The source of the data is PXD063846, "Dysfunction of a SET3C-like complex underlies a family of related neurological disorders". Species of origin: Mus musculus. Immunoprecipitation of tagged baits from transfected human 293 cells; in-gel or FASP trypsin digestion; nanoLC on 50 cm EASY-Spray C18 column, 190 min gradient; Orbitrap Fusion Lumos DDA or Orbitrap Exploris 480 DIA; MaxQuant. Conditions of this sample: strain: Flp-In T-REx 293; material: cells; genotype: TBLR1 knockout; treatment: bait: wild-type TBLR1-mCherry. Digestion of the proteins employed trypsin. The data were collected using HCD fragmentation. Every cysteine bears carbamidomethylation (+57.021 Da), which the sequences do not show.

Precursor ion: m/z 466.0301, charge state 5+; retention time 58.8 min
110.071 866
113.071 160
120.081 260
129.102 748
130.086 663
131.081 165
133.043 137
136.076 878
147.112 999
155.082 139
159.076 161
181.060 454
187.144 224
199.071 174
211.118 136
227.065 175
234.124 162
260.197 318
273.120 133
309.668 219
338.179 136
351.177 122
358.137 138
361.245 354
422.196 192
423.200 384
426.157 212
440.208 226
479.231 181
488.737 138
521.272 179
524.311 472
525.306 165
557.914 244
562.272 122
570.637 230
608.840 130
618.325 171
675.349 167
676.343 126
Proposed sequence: QDNCVHDLQAHNKEIYTIK
Reliability: probable
Theoretical neutral mass: 2325.1172 Da | Error: -1.3 ppm | Cleavages seen: 7 of 18 | From protein: F-box-like/WD repeat-containing protein TBL1XR1 (Tbl1xr1, Q8BHJ5) | Location: 380-398 | Organism: Mus musculus | Observed mass: 2325.114 Da | Order not fixed by the main ion series: Q1-N3, C4-V5, H6-Q9, A10-I15
Identified fragments:
immonium H 110.071
y1-H2O 129.102
y1-NH3 130.086
immonium C(cam) 133.043
immonium Y 136.076
y1 147.112
b2-NH3 227.065
y2 260.197
b3 358.137
y3 361.245
b7-H2O^2 426.157
y4 524.311
y14^3 570.637
y10^2 608.840